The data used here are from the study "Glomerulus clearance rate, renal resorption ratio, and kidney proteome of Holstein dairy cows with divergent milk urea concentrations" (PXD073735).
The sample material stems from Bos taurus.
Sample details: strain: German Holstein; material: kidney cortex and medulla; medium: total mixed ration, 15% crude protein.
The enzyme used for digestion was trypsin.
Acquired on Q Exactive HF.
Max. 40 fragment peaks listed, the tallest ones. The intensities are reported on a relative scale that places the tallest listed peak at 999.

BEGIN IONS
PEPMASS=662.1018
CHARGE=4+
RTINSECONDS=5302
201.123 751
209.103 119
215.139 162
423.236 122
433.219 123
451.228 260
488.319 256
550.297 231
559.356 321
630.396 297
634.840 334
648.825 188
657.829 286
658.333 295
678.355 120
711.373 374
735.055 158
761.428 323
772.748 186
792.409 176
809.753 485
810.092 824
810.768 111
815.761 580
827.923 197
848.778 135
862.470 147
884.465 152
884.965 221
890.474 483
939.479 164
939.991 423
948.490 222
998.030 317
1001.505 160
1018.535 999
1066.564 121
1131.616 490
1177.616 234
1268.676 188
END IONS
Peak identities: 488.319 (y4), 559.356 (y5 +A), 630.396 (y6 +A), 761.428 (y7 +M), 890.474 (y8 +E), 1018.535 (y9 +Q), 1131.616 (y10 +I), 1268.676 (y11 +H), 634.840 (y11 2+), 792.409 (y13 2+ +WE), 827.923 (y14 2+ +A), 884.465 (y15 2+ +L), 948.490 (y16 2+ +Q), 998.030 (y17 2+ +V), 1066.564 (y18 2+ +H), 711.373 (y18 3+), 735.055 (y19 3+ +A), 772.748 (y20 3+ +L), 815.761 (y21 3+ +E), 848.778 (y22 3+ +V), 201.123 (b2 +TV), 1001.505 (y9-NH3), 939.479 (y16-H2O 2+), 939.991 (y16-NH3 2+), 209.103 (internal AH), 451.228 (internal ELAH), 884.965 (y15 2+ iso1)
Putative peptide: TVELAHVQLAWEHIQEMAATVLR
Probability correct: 99%
Elemental formula: C118H189N33O34S
Calculated monoisotopic mass: 2644.3795 Da
Explained intensity: 72%
Cleavages seen: 18 of 22
Species: Bos taurus